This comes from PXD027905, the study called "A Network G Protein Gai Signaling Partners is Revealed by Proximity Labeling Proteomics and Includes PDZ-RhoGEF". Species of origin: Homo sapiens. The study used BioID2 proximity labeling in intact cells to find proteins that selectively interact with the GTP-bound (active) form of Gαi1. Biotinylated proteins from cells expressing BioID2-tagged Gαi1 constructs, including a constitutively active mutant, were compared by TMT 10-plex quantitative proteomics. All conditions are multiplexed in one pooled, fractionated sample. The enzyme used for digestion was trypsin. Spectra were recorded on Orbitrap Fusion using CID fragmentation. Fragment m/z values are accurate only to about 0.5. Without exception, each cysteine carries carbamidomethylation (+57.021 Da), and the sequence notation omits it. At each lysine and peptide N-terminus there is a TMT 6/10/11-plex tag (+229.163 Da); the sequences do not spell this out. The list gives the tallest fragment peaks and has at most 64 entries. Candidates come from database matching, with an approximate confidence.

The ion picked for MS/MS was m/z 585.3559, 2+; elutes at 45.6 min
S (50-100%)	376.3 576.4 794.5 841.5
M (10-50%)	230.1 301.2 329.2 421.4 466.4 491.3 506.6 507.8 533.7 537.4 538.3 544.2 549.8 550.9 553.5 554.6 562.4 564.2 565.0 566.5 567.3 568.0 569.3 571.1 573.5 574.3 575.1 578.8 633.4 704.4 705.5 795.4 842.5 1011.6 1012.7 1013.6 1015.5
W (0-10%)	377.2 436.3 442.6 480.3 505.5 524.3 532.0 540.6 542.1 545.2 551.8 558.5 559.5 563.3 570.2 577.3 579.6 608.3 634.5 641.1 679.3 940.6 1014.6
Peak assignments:
376.3,y1
491.3,y2
562.4,y3
633.4,y4
704.4,y5
841.5,y6
421.4,y6++
329.2,b1
466.4,b2
537.4,b3
608.3,b4
794.5,b6
576.4,prec-H2O++
377.2,y1 iso1
563.3,y3 iso1
634.5,y4 iso1
705.5,y5 iso1
795.4,b6 iso1
842.5,y6 iso1
Interpretation: VHAAADK (confidence 99%)
Modified residues: only the fixed ones
Chemical formula: C46[13C]8H90N12[15N]2O14
Monoisotopic mass: 1168.6970 Da
Error: +0.2 ppm
Bond coverage: 6 of 6
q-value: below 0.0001
Species: Homo sapiens
Neutral mass: 1168.697 Da
Order taken from the database: none